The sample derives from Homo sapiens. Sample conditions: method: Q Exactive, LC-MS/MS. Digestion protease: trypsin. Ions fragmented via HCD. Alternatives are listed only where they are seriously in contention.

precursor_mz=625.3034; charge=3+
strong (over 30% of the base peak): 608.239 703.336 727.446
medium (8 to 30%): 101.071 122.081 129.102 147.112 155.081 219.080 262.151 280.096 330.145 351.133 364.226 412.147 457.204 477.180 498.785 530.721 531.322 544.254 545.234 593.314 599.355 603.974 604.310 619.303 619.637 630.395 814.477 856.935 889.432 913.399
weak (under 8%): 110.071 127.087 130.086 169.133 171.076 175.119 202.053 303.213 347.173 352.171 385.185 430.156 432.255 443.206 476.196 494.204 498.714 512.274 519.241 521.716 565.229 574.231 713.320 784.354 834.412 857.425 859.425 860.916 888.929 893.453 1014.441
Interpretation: PGTGRDEAEM[+15.9949]SPVVERK
Conf.: highly likely, 90%
Modifications: oxidation on M10
Chemical formula: C76H128N24O29S
Precursor mass error: -6.2 ppm
Source protein: Paralemmin-3 (PALM3, A6NDB9)
Location: 410-426
Protein's organism: Homo sapiens
Measured neutral mass: 1872.888 Da
Order not shown by the fragments: T3-R5, D6-E7
Peaks accounted for: a2 (127.087), y1-H2O (129.102), y1-NH3 (130.086), y1 (147.112), b2 (155.081), y2 (303.213), y6++ (364.226), y3 (432.255), b9++ (457.204), b10-H2O++ (521.716), b10++ (530.721), y4 (531.322), b11-H2O++ (565.229), precursor-CH4SO+++ (603.974), precursor-CH4SO+++ M+1 (604.310), precursor-H2O+++ (619.303), precursor-NH3+++ (619.637), y5 (630.395), y12++ (703.336), b7 (713.320), y6 (727.446), b8 (784.354), y7 (814.477), y16-CH4SO++ (856.935), y16++ (888.929), y16++ M+1 (889.432), b9 (913.399)